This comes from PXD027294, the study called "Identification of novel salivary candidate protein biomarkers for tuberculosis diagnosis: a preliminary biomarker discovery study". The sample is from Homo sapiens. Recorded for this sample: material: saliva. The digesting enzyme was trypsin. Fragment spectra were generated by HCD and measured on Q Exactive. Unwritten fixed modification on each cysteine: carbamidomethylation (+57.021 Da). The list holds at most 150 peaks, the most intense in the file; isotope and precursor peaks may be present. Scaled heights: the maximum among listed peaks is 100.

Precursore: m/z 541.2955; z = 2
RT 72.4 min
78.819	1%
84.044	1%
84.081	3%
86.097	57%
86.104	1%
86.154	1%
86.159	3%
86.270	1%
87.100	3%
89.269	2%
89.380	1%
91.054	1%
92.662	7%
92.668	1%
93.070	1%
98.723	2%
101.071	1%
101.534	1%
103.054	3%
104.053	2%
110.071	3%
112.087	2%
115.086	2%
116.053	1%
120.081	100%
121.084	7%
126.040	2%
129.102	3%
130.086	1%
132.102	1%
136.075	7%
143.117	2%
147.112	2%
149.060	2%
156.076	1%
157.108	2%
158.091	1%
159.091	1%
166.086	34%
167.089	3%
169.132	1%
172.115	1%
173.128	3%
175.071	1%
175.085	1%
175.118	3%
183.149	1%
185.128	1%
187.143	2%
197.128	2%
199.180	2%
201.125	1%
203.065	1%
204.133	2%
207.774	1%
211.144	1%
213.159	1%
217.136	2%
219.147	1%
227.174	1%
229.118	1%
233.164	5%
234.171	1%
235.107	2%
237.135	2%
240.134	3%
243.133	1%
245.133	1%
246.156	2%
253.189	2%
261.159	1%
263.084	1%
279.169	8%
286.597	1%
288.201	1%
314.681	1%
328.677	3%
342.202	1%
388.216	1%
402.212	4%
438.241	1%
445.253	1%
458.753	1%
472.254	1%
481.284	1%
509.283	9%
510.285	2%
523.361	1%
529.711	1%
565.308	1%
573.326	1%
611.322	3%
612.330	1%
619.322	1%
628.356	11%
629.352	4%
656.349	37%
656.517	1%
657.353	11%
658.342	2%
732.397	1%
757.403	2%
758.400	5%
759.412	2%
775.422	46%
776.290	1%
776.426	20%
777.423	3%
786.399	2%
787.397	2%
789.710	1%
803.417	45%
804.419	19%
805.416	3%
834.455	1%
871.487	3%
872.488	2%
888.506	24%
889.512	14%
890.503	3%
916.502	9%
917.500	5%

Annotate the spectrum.
166.086 (y_1 +F); 279.169 (y_2 +L); 438.241 (b_4); 509.283 (b_5 +A); 656.349 (b_6 +F); 328.677 (b_6++); 803.417 (b_7 +F); 402.212 (b_7++); 916.502 (b_8 +L); 458.753 (b_8++); 261.159 (y_2-H2O); 237.135 (b_2-NH3); 481.284 (a_5); 628.356 (a_6); 775.422 (a_7); 888.506 (a_8); 86.097 (imm(L/I)); 112.087 (imm(R-NH3)); 120.081 (imm(F)); 121.084 (imm(F) iso1); 167.089 (y_1 iso1); 510.285 (b_5 iso1); 657.353 (b_6 iso1); 776.426 (a_7 iso1); 777.423 (a_7 iso2); 804.419 (b_7 iso1); 805.416 (b_7 iso2); 889.512 (a_8 iso1); 917.500 (b_8 iso1)

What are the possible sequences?
RPPSAFFLF (95%)

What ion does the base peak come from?
The peak at m/z 120.081 is imm(F): the immonium ion of phenylalanine.

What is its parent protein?
High mobility group protein B1 (HMGB1, P09429), residues 97 to 105; it is shared, with other genes numbering 2.